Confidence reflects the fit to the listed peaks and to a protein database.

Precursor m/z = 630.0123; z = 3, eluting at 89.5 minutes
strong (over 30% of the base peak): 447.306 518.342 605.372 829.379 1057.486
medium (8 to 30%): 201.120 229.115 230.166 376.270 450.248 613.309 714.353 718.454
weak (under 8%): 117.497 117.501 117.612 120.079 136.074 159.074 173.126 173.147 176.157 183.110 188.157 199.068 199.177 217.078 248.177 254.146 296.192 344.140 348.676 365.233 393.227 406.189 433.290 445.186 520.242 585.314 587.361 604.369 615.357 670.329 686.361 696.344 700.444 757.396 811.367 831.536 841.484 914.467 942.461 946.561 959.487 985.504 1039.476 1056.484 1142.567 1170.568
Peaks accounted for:
- y1 +K[TMT6plex], 376.270
- y2 +A, 447.306
- y3 +A, 518.342
- y4 +S, 605.372
- y5 +L, 718.454
- y6 +L, 831.536
- y7 +D, 946.561
- b1 +[TMT6plex]-Y, 393.227
- b2 +G, 450.248
- b3 +Y, 613.309
- b4 +T, 714.353
- b5 +D, 829.379
- b6 +I, 942.461
- b7 +D, 1057.486
- b8 +L, 1170.568
- y4-H2O, 587.361
- y5-H2O, 700.444
- b4-H2O, 696.344
- b5-H2O, 811.367
- b7-H2O, 1039.476
- a1, 365.233
- a3, 585.314
- a4, 686.361
- a6, 914.467
- a8, 1142.567
- int SA, 159.074
- int LS-CO, 173.126
- int LS-H2O, 183.110
- int TD-H2O, 199.068
- int LS, 201.120
- int TD, 217.078
- int DI, 229.115
- int DID, 344.140
- int TDID, 445.186
- immonium Y, 136.074
- whole tag, 230.166
What it could be:
1. [TMT6plex]-YGYTDIDLLSAAK[TMT6plex] [confident, 99%]
Mods: a TMT 6/10/11-plex tag on the N-terminus and a TMT 6/10/11-plex tag on K13
Elemental formula: C81[13C]8H140N16[15N]2O26
Theoretical neutral mass: 1887.0395 Da
Precursor error: -12.9 ppm
From protein: TGF-beta-activated kinase 1 and MAP3K7-binding protein 1 (Tab1, Q8CF89)
Location: 250-262
Protein's organism: Mus musculus
Residues the ladder does not order: none

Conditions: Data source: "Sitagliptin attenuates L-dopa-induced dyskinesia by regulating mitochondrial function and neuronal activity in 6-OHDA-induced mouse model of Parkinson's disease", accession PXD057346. Organism: Mus musculus. Recorded for this sample: run type: fraction series; material: striatum; mixed conditions: vehicle + L-dopa and sitagliptin + L-dopa; fraction: fraction 05. Protease for the digest: trypsin. Spectra were recorded on Orbitrap Exploris 240 using HCD fragmentation.